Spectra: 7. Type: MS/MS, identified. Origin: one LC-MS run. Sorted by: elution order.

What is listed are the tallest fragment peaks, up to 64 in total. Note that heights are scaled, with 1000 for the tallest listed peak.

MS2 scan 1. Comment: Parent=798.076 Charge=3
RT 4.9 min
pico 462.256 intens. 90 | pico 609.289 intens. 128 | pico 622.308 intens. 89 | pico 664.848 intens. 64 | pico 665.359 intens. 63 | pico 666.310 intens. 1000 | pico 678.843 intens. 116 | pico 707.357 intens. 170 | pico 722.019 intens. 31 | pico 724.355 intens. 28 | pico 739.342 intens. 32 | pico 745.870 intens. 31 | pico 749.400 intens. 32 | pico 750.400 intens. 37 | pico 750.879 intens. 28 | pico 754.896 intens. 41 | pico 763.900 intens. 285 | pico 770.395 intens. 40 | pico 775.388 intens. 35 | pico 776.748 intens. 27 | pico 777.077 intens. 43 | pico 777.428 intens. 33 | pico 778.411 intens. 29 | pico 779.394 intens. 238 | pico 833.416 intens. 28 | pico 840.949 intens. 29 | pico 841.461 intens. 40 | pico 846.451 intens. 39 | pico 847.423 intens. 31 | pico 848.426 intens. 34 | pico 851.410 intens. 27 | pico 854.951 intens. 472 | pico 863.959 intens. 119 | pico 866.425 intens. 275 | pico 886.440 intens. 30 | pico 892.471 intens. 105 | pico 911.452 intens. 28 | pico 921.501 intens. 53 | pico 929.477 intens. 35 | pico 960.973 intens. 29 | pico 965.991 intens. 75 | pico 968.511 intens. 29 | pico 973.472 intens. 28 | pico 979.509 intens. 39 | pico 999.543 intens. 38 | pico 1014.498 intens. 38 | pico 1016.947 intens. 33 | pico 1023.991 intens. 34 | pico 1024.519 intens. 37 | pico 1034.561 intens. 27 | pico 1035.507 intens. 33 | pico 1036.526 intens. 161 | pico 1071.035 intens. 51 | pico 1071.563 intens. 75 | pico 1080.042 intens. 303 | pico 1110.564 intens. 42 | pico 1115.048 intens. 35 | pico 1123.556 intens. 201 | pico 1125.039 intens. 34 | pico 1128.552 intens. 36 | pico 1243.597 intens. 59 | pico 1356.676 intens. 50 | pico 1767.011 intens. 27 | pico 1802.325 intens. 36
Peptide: SLDEIKEALEN(deam)IGLSLGM(ox)DLSK
How sure: 98%
Formula: C102H174N24O39S; Theoretical neutral mass: 2391.2091 Da; Order not fixed by the main ion series: S1-A8, E10-N11, D19-L20
Peak labels:
y(4)	462.256
y(5)	609.289
b(11)^2+	622.308
y(6)	666.310
b(12)^2+	678.843
b(13)^2+	707.357
b(14)-H2O^2+	754.896
b(14)^2+	763.900
y(7)	779.394
y(8)-H2O	848.426
b(16)-H2O^2+	854.951
b(16)^2+	863.959
y(8)	866.425
b(8)	886.440
b(17)^2+	892.471
b(18)^2+	965.991
y(9)	979.509
b(9)	999.543
b(19)-H2O^2+	1014.498
y(10)	1036.526
b(20)-H2O^2+	1071.035
b(20)^2+	1080.042
b(10)-H2O	1110.564
b(21)-NH3^2+	1115.048
b(21)^2+	1123.556
b(11)	1243.597
b(12)	1356.676

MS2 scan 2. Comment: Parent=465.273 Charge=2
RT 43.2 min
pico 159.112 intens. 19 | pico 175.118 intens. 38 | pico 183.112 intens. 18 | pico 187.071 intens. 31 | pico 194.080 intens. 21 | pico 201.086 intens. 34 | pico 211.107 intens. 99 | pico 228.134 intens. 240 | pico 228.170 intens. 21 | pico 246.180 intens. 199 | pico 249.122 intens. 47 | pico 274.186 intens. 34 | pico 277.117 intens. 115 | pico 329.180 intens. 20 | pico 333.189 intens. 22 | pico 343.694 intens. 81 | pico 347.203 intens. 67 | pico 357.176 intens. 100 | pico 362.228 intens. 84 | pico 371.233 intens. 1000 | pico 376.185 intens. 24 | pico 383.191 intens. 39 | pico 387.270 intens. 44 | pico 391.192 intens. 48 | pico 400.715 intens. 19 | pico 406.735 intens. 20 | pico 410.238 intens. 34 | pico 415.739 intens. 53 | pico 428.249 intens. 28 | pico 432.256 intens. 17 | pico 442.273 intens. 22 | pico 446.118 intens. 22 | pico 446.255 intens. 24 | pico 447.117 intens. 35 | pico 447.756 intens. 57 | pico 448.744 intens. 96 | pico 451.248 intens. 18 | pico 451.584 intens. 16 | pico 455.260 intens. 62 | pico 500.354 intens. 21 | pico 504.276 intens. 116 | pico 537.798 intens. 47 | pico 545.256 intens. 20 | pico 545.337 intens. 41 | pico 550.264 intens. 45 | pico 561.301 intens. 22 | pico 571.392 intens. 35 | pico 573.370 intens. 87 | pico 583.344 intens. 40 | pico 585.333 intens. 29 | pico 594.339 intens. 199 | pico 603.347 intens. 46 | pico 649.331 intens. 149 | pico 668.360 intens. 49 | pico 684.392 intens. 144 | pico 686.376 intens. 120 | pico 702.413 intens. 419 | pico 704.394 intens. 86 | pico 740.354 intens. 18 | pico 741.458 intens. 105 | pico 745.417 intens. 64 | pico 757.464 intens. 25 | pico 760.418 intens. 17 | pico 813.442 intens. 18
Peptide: VQEILTAR
How sure: 85%
Formula: C40H72N12O13; Theoretical neutral mass: 928.5342 Da; Order not fixed by the main ion series: none
Peak labels:
y(1)	175.118
b(2)-NH3	211.107
b(2)	228.134
a(3)	329.180
y(3)	347.203
b(3)	357.176
y(7)-H2O^2+	406.735
y(7)^2+	415.739
y(4)-H2O	442.273
y(5)	573.370
b(5)	583.344
b(6)	684.392
y(6)	702.413
y(7)-NH3	813.442

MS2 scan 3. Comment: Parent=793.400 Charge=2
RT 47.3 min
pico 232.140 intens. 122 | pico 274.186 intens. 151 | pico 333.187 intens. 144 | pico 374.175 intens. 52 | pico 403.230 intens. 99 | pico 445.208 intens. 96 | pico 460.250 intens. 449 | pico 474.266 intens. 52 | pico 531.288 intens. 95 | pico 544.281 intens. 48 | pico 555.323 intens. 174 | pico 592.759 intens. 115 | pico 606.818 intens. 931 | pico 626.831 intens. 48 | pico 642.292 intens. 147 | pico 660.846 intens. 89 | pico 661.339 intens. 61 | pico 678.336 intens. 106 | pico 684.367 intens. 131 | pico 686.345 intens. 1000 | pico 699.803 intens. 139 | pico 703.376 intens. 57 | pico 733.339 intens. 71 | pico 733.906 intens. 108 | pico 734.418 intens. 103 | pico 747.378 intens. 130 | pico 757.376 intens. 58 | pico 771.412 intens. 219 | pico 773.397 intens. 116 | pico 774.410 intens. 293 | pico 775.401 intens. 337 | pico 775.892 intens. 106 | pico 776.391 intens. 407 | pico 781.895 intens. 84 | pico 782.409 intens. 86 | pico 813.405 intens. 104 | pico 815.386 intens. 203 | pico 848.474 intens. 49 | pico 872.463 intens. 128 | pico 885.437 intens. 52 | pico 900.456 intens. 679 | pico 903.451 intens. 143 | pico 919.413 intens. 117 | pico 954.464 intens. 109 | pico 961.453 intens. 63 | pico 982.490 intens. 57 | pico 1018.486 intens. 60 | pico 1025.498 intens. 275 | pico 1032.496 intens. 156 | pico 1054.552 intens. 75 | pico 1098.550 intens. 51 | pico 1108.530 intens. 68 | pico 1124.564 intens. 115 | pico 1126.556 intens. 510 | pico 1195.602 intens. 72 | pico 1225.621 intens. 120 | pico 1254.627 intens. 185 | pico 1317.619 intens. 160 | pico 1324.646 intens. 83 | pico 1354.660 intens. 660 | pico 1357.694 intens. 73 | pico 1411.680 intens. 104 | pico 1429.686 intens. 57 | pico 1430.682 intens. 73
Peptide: MIEAVARQ(deam)PEVEGR
How sure: 99%
Formula: C66H112N20O23S; Theoretical neutral mass: 1584.7930 Da; Order not fixed by the main ion series: M1-E3, A6-R7, P9-E10
Peak labels:
y(2)	232.140
b(3)	374.175
b(4)	445.208
y(4)	460.250
b(5)	544.281
y(11)^2+	606.818
y(6)	686.345
b(7)	771.412
y(7)	815.386
a(8)	872.463
b(8)	900.456
y(8)-NH3	954.464
y(9)-NH3	1025.498
a(10)	1098.550
b(10)-H2O	1108.530
y(10)-NH3	1124.564
b(10)	1126.556
y(11)-NH3	1195.602
b(11)	1225.621
y(12)-NH3	1324.646
b(12)	1354.660
b(13)	1411.680

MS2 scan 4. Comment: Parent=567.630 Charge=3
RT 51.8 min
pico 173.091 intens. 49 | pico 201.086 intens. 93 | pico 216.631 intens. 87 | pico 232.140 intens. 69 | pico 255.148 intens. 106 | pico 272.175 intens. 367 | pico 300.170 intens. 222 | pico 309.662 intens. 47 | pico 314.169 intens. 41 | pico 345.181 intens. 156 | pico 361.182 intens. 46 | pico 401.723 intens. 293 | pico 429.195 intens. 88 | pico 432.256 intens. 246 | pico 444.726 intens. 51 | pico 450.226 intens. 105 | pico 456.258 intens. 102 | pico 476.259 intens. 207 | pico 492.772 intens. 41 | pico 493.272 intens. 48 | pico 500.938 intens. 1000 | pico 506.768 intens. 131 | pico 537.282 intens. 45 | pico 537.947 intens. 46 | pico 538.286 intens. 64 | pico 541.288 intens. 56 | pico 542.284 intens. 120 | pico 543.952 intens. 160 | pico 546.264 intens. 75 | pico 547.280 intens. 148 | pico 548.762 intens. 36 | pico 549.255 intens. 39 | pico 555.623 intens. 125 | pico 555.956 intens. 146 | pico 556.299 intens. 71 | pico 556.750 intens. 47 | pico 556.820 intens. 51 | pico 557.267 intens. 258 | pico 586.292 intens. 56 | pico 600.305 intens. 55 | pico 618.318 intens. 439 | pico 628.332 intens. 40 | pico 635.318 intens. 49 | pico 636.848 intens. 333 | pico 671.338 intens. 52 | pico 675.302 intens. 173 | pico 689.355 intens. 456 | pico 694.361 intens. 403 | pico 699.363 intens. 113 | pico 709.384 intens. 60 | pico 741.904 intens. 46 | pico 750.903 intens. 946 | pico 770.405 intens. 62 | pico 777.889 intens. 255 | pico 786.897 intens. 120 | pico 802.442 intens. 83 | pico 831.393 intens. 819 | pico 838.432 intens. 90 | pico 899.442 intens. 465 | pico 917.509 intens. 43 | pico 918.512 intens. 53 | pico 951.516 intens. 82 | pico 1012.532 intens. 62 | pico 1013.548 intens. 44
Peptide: AELDKAAAQ(deam)IAADREK
How sure: 99%
Formula: C71H121N21O27; Theoretical neutral mass: 1699.8741 Da; Order not fixed by the main ion series: K5-A6, R14-E15
Peak labels:
a(2)	173.091
b(2)	201.086
y(3)^2+	216.631
y(5)^2+	309.662
b(3)	314.169
y(6)^2+	345.181
y(7)^2+	401.723
b(4)	429.195
y(3)	432.256
b(9)^2+	450.226
y(14)^3+	500.938
b(10)^2+	506.768
y(10)^2+	537.282
b(11)^2+	542.284
y(15)^3+	543.952
y(4)	547.280
y(5)-H2O	600.305
y(5)	618.318
b(6)	628.332
b(13)^2+	635.318
y(12)^2+	636.848
y(6)-H2O	671.338
y(6)	689.355
y(13)^2+	694.361
b(7)	699.363
y(14)-H2O^2+	741.904
y(14)^2+	750.903
b(8)	770.405
b(15)^2+	777.889
y(7)	802.442
b(9)	899.442
b(10)	1012.532

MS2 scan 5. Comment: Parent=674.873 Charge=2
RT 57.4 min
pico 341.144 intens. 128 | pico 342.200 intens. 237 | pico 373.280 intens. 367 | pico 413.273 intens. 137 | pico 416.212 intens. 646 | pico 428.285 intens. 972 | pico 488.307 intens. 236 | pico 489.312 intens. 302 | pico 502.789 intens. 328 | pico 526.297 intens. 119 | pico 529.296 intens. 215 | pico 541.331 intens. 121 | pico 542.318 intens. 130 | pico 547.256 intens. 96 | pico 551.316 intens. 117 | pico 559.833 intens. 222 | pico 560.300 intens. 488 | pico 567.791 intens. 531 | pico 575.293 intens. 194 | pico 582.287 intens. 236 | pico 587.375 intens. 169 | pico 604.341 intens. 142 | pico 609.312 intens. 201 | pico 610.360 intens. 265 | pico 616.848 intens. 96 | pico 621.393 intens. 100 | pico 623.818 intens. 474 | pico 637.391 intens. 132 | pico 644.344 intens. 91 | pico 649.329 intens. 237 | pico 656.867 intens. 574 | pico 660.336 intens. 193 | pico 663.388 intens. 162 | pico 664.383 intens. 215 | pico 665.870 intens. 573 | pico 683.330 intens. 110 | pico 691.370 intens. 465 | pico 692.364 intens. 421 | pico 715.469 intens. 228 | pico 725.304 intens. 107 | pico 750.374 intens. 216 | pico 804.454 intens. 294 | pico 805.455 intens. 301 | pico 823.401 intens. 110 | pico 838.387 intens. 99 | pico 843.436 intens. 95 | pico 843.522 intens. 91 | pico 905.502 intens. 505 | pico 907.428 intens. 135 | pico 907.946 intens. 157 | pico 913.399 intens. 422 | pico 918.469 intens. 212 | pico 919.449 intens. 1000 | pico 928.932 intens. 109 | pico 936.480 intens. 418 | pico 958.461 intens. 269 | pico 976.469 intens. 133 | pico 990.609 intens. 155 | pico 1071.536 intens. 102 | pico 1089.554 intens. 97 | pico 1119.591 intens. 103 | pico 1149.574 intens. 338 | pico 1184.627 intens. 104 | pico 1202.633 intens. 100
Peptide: Q(deam)TQFQKVDILK
How sure: 98%
Formula: C61H101N15O19; Theoretical neutral mass: 1347.7398 Da; Order not fixed by the main ion series: Q3-F4
Peak labels:
b(3)-H2O	341.144
internal DIL	342.200
y(3)	373.280
y(4)	488.307
y(9)-NH3^2+	551.316
y(9)^2+	559.833
y(5)	587.375
y(10)^2+	610.360
p-H2O^2+	665.870
y(6)	715.469
b(7)-H2O	843.436
y(7)	843.522
b(8)-H2O	958.461
b(8)	976.469
b(9)-H2O	1071.536
b(9)	1089.554
b(10)-H2O	1184.627
b(10)	1202.633

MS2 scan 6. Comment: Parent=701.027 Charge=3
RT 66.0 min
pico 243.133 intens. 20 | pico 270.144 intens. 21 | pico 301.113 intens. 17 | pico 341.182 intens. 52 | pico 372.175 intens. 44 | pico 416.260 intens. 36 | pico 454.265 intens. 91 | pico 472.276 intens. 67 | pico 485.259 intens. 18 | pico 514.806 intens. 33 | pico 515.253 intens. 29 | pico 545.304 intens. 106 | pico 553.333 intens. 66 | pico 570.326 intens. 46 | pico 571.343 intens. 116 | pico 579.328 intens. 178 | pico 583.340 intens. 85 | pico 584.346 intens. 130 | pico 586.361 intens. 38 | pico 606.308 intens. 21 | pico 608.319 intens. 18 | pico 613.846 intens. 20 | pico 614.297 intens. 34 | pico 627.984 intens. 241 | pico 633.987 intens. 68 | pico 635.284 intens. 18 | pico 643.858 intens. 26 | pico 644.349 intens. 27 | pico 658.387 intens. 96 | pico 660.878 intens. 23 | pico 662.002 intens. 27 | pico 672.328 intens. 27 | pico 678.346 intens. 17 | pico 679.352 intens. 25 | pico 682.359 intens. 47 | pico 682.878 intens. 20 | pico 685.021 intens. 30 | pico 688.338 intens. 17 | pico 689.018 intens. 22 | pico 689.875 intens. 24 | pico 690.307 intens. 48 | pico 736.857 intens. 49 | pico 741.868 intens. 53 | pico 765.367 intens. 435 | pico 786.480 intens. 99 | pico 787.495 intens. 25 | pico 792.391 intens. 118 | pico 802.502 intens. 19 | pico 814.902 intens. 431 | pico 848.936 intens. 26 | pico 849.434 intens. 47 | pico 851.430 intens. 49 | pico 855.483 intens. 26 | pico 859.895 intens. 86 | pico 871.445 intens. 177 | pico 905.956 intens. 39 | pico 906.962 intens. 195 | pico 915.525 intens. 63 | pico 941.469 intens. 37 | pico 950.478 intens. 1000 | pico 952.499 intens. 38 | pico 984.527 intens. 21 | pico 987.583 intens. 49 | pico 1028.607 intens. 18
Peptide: SLSAIVGEESLSSSDKSYLK via the M+1 peak
How sure: 90%
Formula: C90H150N22O35; Theoretical neutral mass: 2099.0634 Da; Order not fixed by the main ion series: S1-L2, E8-K20
Peak labels:
b(3)-H2O	270.144
b(4)-H2O	341.182
b(5)-H2O	454.265
b(5)	472.276
b(6)-H2O	553.333
b(6)	571.343
y(18)^3+	633.987
y(13)^2+	736.857
y(14)^2+	765.367
y(15)^2+	814.902
y(16)^2+	871.445
y(17)^2+	906.962
y(18)-H2O^2+	941.469
y(18)^2+	950.478

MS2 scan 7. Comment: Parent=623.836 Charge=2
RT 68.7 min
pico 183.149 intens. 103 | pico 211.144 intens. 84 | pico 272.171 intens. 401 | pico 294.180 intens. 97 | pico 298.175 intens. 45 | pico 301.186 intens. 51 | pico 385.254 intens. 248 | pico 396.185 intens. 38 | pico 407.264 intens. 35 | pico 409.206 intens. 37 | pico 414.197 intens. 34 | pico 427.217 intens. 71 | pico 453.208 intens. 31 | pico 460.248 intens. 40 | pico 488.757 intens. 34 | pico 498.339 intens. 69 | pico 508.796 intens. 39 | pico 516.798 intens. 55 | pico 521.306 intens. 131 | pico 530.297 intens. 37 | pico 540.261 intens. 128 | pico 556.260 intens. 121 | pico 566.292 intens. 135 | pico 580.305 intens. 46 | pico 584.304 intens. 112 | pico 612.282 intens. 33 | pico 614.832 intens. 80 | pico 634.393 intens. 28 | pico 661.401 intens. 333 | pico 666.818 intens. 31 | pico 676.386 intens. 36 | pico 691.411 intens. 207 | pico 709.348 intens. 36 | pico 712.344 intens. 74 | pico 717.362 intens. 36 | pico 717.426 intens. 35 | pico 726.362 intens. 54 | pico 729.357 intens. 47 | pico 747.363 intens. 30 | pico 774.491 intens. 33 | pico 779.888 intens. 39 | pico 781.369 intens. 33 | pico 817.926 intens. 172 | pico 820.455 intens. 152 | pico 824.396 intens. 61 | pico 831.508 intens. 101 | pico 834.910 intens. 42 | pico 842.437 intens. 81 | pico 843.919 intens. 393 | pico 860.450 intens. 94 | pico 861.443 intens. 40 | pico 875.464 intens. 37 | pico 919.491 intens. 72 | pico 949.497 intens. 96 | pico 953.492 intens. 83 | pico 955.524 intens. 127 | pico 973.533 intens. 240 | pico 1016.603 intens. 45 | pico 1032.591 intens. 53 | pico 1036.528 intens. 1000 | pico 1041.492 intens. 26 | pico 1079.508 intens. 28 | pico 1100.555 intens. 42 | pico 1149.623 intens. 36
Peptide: PISEEGINIFK
How sure: 99%
Formula: C57H91N13O18; Theoretical neutral mass: 1245.6605 Da; Order not fixed by the main ion series: none
Peak labels:
a(2)	183.149
b(2)	211.144
y(2)	294.180
b(3)	298.175
y(3)	407.264
b(4)-H2O	409.206
internal EGIN	414.197
b(4)	427.217
y(4)	521.306
b(5)	556.260
p-H2O^2+	614.832
y(5)	634.393
y(6)	691.411
b(7)	726.362
y(7)	820.455
y(8)	949.497
b(9)	953.492
y(9)	1036.528
b(10)	1100.555
y(10)	1149.623

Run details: The protein sample was treated with trypsin for digestion. Setup: LTQ Orbitrap Velos, CID.